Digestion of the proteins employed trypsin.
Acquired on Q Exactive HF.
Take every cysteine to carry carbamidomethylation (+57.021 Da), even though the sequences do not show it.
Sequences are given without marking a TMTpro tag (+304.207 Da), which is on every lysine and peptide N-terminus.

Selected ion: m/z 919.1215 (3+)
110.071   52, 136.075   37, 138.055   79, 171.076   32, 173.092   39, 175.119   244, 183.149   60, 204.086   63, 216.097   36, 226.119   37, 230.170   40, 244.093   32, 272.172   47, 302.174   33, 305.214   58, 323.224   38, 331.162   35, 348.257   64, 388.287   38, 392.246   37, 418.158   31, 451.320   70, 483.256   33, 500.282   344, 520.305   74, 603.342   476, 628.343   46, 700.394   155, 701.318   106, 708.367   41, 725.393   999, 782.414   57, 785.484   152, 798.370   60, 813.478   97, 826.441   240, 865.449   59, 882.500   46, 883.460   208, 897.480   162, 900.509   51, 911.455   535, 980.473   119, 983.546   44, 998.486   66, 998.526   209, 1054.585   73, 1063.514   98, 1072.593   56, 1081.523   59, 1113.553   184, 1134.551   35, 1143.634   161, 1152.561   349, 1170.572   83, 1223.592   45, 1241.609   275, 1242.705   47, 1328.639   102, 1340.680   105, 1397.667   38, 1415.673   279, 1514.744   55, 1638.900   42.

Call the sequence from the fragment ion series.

Neutral precursor mass: 2754.343 Da, from m/z 919.1215 at charge 3+.

Reading from the C-terminal end, the y series starts at water plus a proton (19.018):
y1 175.119: +156.101 = R
y ion 500.282: +325.163 = a stretch that the mass alone does not identify
y ion 628.343: +128.061 = maybe Q, or A + G; order not shown
y ion 725.393: +97.050 = P
y ion 826.441: +101.048 = T
y ion 897.480: +71.039 = A
y ion 998.526: +101.046 = T
y ion 1113.553: +115.027 = D
y ion 1328.639: +215.086 = maybe N + T, or Q + S; order not shown
y ion 1415.673: +87.034 = S
From the final y ion to the full peptide (MH+): 1339.68 = a stretch that the mass alone does not identify

Stepping through the b ions from the N-terminus, beginning from a proton (1.007):
b1 392.246: +391.239 = S with the terminal +304.21
b2 520.305: +128.059 = Q
b3 701.318: +181.013 = T(+79.97)
b4 798.370: +97.052 = P
b5 911.455: +113.085 = L/I
b6 998.486: +87.031 = S
b8 1170.572: +172.086 = maybe A + T; order not shown
b9 1241.609: +71.037 = A
b10 1340.680: +99.071 = V
b12 1514.744: +174.064 = maybe S + S

Given the precursor mass, the b ion at 1514.744 and the y ion at 1328.639 break bonds that are 87.03 apart: S
Given the precursor mass, the b ion at 1514.744 and the y ion at 1113.553 break bonds that are 128.06 apart: Q

Combined: SQT[+79.9663]PLS<172.086>AVSSQDTATP<128.061><325.163>R. These steps give only the mass of each gap. Each L may be isoleucine.

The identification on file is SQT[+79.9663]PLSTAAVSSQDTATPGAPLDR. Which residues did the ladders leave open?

172.086: TA, 172.085 by calculation
128.061: GA, 128.059 by calculation
325.163: PLD, 325.164 by calculation
The whole peptide comes to 2754.340 Da, against 2754.343 measured.

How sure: 99%
Fragment assignments: 725.393: y7, 911.455: b5, 603.342: b3-H3PO4, 1152.561: b8-H2O, 500.282: y4, 1415.673: y14, 1241.609: b9, 175.119: y1, 826.441: y8, 998.526: y10, 883.460: a5, 1113.553: y11, 897.480: y9, 1143.634: b9-H3PO4, 700.394: b4-H3PO4, 980.473: b6-H2O, 701.318: b3, 1340.680: b10, 1328.639: y13, 813.478: b5-H3PO4, 1170.572: b8, 520.305: b2, 998.486: b6, 798.370: b4, 1081.523: b7-H2O, 305.214: cleaved tag, 1072.593: b8-H3PO4, 1514.744: b12, 900.509: b6-H3PO4, 1242.705: b10-H3PO4, 628.343: y6, 1223.592: b9-H2O, 708.367: y7-NH3, 173.092: internal TA, 1397.667: y14-H2O, 392.246: b1, 226.119: internal PGA, 216.097: internal SQ, 331.162: internal STAA, 483.256: y4-NH3, 244.093: internal QD, 418.158: internal SSQD